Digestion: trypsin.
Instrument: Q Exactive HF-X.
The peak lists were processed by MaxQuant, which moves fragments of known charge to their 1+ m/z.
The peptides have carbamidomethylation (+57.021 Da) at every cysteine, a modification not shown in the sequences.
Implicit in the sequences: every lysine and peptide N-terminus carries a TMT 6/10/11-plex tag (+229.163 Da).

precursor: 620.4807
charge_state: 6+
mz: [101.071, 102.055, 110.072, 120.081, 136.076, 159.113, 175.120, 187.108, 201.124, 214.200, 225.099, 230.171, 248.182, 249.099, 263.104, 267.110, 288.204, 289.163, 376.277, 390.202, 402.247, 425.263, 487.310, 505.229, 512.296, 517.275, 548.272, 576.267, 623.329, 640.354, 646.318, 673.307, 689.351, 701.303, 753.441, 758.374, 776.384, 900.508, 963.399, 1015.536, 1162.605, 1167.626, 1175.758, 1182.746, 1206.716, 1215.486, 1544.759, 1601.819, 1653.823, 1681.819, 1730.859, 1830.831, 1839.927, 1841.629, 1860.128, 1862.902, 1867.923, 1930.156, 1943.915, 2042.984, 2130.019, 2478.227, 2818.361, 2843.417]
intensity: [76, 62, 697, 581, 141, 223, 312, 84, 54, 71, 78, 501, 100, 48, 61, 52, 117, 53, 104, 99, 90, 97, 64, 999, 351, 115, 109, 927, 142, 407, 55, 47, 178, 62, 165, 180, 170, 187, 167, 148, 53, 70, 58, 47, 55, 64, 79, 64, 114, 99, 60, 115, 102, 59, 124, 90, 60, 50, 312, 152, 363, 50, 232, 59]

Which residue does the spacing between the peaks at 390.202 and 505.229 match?
Spacing 115.027 -> aspartate (D), residue mass 115.027.

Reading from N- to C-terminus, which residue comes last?
Arginine [R].

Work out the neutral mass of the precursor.
Using (m/z − 1.00728) × 6, the mass is 3716.841 Da.

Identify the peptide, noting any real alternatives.
CDAISVLEKEHDYRDEHFDFIQSHIR (very high, 99%)

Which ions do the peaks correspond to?
505.229  b2
576.267  b3
110.072  imm. H
120.081  imm. F
230.171  cleaved tag
640.354  y5
512.296  y4
175.120  y1
2818.361  b19
159.113  int(SV-28)
900.508  y7
758.374  b5-18
689.351  b4
776.384  b5
753.441  y6
1015.536  y8
623.329  y5-17
136.076  imm. Y
288.204  y2
548.272  a3
1681.819  y13-18
390.202  b1
425.263  y3
1862.902  y14
187.108  int(SV)
225.099  int(SH)
101.071  imm. Q
487.310  int(EK)
102.055  imm. E
263.104  int(FD)
2843.417  y20
201.124  int(IS)
1162.605  y9
267.110  int(EH)
249.099  int(EH-18)